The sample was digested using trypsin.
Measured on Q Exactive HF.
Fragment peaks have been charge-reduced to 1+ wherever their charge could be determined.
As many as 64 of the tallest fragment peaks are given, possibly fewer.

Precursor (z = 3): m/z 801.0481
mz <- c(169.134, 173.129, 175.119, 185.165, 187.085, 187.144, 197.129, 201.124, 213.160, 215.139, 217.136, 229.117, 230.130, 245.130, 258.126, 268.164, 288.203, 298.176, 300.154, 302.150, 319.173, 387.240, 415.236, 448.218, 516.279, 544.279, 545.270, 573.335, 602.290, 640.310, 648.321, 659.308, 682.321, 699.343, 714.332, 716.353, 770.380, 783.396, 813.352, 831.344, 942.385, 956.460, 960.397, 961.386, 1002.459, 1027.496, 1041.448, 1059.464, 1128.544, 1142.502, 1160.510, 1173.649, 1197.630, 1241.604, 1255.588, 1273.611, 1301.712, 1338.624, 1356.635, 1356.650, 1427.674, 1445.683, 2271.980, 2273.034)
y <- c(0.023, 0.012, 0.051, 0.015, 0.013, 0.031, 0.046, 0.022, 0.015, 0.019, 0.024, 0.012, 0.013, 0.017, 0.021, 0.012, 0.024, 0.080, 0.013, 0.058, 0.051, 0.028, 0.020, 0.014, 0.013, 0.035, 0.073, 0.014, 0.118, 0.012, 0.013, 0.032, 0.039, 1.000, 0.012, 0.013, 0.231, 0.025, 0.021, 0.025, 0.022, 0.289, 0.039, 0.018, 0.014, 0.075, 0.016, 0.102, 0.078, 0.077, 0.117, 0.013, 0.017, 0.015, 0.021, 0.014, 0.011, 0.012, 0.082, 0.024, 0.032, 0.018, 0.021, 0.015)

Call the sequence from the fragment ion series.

The precursor at m/z 801.0481 with charge 3+ has a neutral mass of 2400.122 Da.

The y series is read from the C-terminus and starts from water plus a proton (19.018):
y1 175.119: +156.101 = R
y3 319.173: +144.054 = perhaps G + S (order unknown)
y4 448.218: +129.045 = E
y5 545.270: +97.052 = P
y6 602.290: +57.020 = G
y7 699.343: +97.053 = P
y8 770.380: +71.037 = A
y9 956.460: +186.080 = W
y10 1027.496: +71.036 = A
y11 1128.544: +101.048 = T
Beyond the last y ion, up to the whole peptide (MH+): 1272.59 = unidentified residues

Take a proton (1.007) as the start and read the b series from the N-terminus:
b(n) 302.150: +301.143 = unidentified residues
b(n) 415.236: +113.086 = L/I
b(n) 544.279: +129.043 = E
b(n) 659.308: +115.029 = D
b(n) 960.397: +301.089 = perhaps D + W (order unknown)
b(n) 1059.464: +99.067 = V
b(n) 1160.510: +101.046 = T
b(n) 1445.683: +285.173 = unidentified residues

Between the cleavages of b 1160.510 and y 1128.544, by the precursor mass: 113.08 = L/I

These steps get as far as <gap 301.143>LED<gap 301.089>VTLTAWAPGPE<gap 144.054>R, leaving the gaps open. Mass does not tell L from I, so L stands for either.

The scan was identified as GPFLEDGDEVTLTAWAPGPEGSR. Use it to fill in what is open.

Gap 301.143 -> GPF (301.143)
Gap 301.089 -> GDE (301.091)
Gap 144.054 -> GS (144.053)
The peptide's calculated mass is 2400.123 Da.

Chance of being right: 99%
Explained peaks:
175.119	y_1
319.173	y_3
448.218	y_4
545.270	y_5
602.290	y_6
699.343	y_7
770.380	y_8
956.460	y_9
1027.496	y_10
1128.544	y_11
302.150	b_3
415.236	b_4
544.279	b_5
659.308	b_6
960.397	b_9
1059.464	b_10
1160.510	b_11
1445.683	b_14
682.321	y_7-NH3
942.385	b_9-H2O
1041.448	b_10-H2O
1142.502	b_11-H2O
1255.588	b_12-H2O
1356.635	b_13-H2O
1427.674	b_14-H2O
387.240	a_4
516.279	a_5
173.129	VT-CO internal
187.144	TL-CO internal
197.129	TL-H2O internal
201.124	VT internal
215.139	TL internal
217.136	PF-CO internal
229.117	EV internal
230.130	AW-CO internal
245.130	PF internal
258.126	AW internal